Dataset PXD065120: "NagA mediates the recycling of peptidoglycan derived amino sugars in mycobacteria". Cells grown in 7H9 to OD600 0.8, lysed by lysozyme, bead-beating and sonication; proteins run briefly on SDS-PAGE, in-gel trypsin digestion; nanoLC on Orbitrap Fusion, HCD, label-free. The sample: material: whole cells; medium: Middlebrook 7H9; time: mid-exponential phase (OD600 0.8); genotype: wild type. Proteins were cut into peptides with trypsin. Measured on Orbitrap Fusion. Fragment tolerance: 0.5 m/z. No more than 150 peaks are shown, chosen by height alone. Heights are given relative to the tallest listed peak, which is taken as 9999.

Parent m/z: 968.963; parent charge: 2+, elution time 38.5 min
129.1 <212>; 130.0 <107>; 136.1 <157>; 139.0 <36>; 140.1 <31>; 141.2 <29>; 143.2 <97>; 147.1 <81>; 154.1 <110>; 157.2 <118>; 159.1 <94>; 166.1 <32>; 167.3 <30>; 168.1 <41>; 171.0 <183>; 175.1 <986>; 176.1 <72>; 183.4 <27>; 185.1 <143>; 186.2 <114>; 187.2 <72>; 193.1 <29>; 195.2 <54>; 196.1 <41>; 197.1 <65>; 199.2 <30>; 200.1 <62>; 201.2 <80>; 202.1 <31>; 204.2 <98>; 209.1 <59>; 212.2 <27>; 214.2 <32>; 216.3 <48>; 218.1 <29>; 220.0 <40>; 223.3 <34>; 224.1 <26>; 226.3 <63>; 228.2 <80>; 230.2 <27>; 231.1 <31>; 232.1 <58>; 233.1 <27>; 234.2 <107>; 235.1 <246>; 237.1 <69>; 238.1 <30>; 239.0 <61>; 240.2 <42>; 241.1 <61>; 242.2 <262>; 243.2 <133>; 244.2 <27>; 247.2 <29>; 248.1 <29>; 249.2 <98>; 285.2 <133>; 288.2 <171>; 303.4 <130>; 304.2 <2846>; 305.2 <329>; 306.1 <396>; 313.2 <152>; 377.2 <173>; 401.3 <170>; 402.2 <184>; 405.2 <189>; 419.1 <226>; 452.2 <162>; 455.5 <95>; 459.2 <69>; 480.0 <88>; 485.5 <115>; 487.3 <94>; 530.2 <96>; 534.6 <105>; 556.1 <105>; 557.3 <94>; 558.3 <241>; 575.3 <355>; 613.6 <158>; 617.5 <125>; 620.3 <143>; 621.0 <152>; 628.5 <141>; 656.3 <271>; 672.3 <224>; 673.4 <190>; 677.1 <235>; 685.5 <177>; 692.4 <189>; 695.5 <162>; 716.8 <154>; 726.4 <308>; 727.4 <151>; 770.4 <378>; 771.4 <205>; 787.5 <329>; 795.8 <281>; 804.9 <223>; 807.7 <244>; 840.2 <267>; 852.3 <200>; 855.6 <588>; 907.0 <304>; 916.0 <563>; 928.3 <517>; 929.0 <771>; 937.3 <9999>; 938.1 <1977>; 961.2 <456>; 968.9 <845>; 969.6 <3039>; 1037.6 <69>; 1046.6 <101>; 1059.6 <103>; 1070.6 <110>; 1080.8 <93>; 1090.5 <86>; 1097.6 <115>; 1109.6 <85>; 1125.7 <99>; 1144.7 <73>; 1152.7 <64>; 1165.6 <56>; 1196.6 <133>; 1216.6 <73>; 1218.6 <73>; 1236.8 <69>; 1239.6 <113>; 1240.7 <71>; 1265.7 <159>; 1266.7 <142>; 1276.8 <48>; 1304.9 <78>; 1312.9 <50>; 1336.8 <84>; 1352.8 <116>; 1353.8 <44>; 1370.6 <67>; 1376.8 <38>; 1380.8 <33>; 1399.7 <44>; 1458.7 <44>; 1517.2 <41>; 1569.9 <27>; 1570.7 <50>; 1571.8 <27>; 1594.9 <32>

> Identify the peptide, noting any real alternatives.
1. SM[+15.9949]AVYLNGQGIPDRDER	99%

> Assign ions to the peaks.
175.1 (y1) | 235.1 (b2) | 304.2 (y2) | 306.1 (b3) | 419.1 (y3) | 558.3 (y4-NH3) | 575.3 (y4) | 672.3 (y5-H2O) | 770.4 (y6-NH3) | 771.4 (y6-NH3 M+1) | 787.5 (y6) | 852.3 (b8)

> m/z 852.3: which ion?
m/z 852.3 corresponds to b8, i.e. the first 8 residues (SMAVYLNG), charge 1+.